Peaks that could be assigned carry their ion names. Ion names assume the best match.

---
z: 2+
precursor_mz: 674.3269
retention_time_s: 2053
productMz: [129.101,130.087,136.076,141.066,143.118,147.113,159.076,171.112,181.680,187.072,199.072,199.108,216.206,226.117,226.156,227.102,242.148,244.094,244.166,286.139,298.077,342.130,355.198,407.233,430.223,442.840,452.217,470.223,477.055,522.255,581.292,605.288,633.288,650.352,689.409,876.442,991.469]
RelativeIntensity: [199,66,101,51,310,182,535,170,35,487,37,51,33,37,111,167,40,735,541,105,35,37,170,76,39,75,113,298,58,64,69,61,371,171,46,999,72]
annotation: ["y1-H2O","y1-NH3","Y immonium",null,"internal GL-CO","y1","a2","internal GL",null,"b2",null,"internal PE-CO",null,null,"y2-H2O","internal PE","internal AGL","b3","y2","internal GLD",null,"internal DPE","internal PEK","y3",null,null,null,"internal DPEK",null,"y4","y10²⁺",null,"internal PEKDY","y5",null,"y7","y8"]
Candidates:
1) DAGLDPEKDYPK 0.99
Mods: none
Calculated mass: 1346.6354 Da
Intensity explained: 91%
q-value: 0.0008
Observed mass: 1346.639 Da

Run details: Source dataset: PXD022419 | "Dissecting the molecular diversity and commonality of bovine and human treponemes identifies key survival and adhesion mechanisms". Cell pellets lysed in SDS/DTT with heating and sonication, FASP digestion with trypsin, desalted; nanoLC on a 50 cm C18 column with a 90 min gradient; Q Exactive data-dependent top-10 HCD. Experimental condition: material: cell pellet. Cleavage enzyme: trypsin. Note that the instrument was Q Exactive.